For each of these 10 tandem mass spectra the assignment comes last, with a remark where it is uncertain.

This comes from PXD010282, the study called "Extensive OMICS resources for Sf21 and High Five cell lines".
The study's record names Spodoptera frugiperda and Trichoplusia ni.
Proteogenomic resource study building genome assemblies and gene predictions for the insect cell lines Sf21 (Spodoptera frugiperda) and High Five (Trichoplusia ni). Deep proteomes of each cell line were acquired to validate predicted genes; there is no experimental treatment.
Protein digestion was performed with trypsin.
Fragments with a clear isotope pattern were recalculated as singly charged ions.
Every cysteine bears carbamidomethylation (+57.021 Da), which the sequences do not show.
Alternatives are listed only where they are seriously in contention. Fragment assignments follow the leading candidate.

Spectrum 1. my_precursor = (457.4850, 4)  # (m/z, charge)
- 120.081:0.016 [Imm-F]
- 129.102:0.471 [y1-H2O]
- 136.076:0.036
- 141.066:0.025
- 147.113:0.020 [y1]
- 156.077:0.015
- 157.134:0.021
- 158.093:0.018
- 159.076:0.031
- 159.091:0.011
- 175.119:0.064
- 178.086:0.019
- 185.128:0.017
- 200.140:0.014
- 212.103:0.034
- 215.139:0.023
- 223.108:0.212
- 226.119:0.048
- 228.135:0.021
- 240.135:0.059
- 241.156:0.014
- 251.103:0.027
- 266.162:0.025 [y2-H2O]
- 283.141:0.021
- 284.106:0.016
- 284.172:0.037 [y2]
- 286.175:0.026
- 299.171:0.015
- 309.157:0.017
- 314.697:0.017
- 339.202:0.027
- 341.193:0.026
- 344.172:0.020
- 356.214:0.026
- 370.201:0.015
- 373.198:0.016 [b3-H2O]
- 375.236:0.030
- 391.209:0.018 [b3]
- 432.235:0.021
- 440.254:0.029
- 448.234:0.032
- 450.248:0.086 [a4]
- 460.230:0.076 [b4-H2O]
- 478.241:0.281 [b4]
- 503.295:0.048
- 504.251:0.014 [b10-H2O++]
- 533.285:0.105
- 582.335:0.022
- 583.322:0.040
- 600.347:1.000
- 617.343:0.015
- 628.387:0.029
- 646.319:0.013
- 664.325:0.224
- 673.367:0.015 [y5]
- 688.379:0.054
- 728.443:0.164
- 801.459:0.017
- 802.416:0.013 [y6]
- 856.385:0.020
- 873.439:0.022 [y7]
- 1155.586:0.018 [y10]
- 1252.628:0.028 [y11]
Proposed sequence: RFSSPPPNAAEFEIHK (very likely)
Modified residues: none; Chemical formula: C83H123N23O24; Calculated mass: 1825.9111 Da; Matched intensity: 29%; Observed mass: 1825.911 Da

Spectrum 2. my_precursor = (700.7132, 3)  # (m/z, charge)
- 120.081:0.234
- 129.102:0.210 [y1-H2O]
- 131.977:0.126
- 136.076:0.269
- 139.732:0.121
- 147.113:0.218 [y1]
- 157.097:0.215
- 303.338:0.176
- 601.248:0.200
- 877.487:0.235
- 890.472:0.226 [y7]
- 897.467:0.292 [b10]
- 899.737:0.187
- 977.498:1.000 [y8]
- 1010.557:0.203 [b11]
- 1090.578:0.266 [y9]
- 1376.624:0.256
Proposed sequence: AGLLTSPAEGLLSLEEMIQK (very likely)
Modified residues: none; Chemical formula: C92H158N22O31S; Calculated mass: 2099.1184 Da; Matched intensity: 54%; Observed mass: 2099.118 Da

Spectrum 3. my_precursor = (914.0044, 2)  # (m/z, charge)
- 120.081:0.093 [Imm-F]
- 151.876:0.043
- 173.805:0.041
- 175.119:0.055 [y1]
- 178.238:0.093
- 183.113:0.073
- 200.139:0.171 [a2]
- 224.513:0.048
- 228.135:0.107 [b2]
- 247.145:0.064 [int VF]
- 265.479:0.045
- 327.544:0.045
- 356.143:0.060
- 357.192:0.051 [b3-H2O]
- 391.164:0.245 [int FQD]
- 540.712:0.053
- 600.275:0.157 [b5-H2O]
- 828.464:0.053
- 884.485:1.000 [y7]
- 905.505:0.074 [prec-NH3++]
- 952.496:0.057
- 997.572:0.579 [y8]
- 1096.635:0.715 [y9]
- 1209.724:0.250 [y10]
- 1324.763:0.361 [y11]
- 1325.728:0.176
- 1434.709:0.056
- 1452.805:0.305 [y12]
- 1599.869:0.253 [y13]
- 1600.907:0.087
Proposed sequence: QVFQDIVLPLQELER (near certain)
Modified residues: none; Chemical formula: C83H135N21O25; Calculated mass: 1825.9938 Da; Matched intensity: 83%; Observed mass: 1825.994 Da

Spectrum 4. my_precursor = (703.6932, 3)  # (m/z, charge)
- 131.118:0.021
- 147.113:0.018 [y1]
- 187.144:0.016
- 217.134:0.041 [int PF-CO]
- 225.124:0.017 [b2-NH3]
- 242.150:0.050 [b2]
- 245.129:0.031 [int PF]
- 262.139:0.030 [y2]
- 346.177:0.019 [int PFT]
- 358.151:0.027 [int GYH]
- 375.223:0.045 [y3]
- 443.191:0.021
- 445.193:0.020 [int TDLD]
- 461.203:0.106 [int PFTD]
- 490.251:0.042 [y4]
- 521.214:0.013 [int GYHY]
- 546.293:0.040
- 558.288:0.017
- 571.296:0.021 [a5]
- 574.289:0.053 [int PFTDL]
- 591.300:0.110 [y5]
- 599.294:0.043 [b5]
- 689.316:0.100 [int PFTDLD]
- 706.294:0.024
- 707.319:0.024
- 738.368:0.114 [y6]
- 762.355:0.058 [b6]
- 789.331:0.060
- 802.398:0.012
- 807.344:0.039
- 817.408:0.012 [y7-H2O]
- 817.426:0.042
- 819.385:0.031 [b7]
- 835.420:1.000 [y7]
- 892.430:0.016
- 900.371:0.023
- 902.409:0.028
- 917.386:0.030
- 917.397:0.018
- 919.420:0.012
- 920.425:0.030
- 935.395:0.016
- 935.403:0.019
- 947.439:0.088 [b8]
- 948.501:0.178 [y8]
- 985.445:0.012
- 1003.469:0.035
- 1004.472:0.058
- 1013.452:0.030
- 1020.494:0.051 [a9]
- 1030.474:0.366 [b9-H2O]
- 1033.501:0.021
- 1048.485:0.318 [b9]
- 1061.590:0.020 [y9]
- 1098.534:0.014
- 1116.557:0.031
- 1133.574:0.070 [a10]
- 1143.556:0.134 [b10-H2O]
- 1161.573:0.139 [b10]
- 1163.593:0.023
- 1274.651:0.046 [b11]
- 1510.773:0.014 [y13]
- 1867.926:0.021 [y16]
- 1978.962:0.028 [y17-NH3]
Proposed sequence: IQGYHYGQTIIPFTDLDK (near certain)
Modified residues: none; Chemical formula: C98H145N23O29; Calculated mass: 2108.0579 Da; Matched intensity: 83%; Observed mass: 2108.058 Da

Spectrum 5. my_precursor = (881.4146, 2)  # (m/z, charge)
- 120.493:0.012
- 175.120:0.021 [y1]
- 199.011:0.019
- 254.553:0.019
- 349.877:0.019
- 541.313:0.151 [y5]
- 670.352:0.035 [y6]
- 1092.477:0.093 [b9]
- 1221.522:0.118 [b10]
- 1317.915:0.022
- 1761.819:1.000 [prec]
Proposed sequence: IECGTRYPDEPPTAR (toss-up)
Observed mass: 1760.815 Da

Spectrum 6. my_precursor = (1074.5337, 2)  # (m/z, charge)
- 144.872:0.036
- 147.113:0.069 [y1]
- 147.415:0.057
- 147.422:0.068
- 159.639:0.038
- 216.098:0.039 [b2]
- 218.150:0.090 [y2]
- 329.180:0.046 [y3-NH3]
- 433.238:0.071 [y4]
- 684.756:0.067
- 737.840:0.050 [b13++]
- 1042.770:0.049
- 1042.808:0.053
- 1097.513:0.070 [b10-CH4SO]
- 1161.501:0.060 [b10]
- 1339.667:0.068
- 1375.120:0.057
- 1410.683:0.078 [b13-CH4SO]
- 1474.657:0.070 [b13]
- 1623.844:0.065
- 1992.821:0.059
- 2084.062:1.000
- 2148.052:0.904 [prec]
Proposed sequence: TNM[Oxidation]EDDRVAILEAQLSQAK (very likely)
Modified residues: oxidation on M3; Chemical formula: C88H150N26O34S; Calculated mass: 2147.0528 Da; Matched intensity: 49%; Observed mass: 2147.053 Da

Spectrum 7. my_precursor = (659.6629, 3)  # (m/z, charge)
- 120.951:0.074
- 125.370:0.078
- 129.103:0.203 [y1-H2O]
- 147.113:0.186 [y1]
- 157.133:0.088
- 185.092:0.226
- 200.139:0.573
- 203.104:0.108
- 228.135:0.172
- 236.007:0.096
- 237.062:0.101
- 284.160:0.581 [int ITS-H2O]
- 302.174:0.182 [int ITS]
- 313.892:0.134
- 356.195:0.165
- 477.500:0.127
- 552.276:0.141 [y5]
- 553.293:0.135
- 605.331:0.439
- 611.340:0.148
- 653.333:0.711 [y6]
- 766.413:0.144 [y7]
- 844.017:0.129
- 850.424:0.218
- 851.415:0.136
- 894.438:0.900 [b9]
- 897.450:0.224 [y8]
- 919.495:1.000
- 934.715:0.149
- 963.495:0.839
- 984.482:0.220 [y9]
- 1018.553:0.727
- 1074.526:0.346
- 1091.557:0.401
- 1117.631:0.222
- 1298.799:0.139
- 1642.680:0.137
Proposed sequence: GEGPVKPDNVSMITSGFNK (very likely)
Modified residues: none; Chemical formula: C85H137N23O29S; Calculated mass: 1975.9673 Da; Matched intensity: 33%; Observed mass: 1975.967 Da

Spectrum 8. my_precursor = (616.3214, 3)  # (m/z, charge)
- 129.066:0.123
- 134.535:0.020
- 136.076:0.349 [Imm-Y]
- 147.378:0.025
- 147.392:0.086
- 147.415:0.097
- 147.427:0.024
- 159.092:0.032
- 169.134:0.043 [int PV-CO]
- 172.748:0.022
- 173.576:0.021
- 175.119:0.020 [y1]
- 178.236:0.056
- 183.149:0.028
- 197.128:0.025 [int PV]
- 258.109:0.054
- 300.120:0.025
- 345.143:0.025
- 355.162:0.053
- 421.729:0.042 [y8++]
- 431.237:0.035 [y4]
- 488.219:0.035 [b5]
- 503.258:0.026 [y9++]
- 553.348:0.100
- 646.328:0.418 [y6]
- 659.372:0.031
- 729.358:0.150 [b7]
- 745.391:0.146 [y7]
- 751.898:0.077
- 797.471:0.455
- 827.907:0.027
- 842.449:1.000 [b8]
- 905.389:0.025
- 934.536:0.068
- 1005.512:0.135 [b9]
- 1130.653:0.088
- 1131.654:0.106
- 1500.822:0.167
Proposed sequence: IGMDALQIYPVSQANAR (near certain)
Modified residues: none; Chemical formula: C80H131N23O25S; Calculated mass: 1845.9407 Da; Matched intensity: 57%; Observed mass: 1845.942 Da

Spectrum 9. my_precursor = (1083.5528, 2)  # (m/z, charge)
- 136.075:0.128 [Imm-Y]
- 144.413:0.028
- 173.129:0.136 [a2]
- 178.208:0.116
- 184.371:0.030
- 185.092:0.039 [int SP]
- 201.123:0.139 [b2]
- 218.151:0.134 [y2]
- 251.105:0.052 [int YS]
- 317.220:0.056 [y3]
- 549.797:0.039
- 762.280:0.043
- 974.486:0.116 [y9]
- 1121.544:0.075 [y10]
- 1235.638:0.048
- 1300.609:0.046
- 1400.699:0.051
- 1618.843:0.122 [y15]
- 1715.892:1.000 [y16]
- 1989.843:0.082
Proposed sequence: TVYSPPSSLLFGNEEEVVAK (very likely)
Modified residues: none; Chemical formula: C98H152N22O33; Calculated mass: 2165.0892 Da; Matched intensity: 81%; Observed mass: 2165.091 Da

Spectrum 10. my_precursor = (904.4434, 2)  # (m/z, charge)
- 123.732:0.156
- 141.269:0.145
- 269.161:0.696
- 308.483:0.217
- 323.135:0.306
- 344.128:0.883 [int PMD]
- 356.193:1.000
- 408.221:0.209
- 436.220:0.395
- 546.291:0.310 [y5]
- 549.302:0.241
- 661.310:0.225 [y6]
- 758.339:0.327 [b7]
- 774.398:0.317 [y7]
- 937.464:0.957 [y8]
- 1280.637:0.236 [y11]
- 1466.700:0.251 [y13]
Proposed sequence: IPMDATEIYLDGNDLK (very likely)
Modified residues: none; Chemical formula: C79H126N18O28S; Calculated mass: 1806.8710 Da; Matched intensity: 51%; Observed mass: 1806.872 Da